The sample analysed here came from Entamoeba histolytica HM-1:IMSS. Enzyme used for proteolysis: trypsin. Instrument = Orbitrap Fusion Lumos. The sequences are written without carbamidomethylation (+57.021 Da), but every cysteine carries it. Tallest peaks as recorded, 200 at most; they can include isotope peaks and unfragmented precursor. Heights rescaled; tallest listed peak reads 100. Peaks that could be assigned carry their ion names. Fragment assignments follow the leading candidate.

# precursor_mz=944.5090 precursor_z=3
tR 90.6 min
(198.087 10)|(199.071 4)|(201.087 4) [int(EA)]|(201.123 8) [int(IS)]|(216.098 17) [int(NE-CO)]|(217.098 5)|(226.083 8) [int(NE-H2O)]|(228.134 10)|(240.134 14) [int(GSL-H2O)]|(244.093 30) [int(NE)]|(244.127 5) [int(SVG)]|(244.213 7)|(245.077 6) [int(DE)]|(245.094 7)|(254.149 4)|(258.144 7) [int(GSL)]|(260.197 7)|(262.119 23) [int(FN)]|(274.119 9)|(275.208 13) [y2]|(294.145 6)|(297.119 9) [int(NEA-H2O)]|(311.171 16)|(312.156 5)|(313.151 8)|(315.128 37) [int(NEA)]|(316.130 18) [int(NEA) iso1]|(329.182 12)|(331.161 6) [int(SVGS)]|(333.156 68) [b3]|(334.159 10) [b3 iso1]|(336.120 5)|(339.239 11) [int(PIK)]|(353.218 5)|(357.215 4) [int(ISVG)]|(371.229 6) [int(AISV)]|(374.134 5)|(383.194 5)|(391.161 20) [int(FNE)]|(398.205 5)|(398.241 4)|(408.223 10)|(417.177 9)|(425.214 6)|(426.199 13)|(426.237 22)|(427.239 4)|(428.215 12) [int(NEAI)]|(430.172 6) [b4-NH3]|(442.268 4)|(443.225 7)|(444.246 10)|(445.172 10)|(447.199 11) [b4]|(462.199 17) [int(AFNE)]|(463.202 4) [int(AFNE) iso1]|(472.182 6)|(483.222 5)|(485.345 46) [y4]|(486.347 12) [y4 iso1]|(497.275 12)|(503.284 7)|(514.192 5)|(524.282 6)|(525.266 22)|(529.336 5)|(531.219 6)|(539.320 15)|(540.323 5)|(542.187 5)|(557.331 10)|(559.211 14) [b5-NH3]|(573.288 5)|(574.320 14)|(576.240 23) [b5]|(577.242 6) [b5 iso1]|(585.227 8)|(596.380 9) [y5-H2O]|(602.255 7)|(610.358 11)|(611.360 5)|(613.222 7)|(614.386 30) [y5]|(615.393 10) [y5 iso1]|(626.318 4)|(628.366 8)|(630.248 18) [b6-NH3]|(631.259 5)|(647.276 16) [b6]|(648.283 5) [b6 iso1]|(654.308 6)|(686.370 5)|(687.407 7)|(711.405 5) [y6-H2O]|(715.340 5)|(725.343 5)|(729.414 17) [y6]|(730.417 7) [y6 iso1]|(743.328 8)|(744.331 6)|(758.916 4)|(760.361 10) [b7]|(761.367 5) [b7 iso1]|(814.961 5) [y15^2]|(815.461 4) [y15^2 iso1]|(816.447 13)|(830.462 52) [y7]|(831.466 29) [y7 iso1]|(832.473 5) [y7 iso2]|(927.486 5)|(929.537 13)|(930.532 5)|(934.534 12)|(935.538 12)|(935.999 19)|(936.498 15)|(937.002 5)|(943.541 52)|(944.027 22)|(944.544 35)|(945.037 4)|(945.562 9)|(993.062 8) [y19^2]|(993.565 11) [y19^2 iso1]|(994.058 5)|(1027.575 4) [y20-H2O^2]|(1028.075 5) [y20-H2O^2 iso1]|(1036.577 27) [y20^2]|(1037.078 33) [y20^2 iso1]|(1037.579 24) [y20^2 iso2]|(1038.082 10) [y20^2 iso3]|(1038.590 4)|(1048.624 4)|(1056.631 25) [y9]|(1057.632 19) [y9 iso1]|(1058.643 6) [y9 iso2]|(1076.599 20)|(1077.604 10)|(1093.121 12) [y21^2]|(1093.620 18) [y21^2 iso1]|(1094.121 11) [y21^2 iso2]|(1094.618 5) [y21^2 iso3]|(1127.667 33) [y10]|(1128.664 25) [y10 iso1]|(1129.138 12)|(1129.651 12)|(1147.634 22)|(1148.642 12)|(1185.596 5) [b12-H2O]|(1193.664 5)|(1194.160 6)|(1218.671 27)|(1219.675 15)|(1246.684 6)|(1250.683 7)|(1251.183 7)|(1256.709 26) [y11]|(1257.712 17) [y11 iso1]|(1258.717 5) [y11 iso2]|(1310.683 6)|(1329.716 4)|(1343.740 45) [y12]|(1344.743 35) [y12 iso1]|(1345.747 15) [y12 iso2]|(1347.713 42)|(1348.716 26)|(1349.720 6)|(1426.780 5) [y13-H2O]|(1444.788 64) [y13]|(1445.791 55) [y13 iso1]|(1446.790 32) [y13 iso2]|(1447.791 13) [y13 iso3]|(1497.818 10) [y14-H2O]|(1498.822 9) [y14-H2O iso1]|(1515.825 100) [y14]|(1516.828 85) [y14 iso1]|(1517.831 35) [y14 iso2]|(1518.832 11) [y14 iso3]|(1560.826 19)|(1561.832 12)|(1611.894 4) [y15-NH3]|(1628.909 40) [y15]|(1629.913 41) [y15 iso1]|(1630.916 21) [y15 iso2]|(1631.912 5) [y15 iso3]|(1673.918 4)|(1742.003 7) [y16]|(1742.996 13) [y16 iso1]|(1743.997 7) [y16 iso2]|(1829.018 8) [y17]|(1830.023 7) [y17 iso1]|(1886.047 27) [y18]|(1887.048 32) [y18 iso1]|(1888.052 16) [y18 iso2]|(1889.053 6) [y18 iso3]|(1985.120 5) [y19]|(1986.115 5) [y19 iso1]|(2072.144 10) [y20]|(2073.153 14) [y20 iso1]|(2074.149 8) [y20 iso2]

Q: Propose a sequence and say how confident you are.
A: NAFNEAISVGSLIATSEALITDEPIKK (very strong)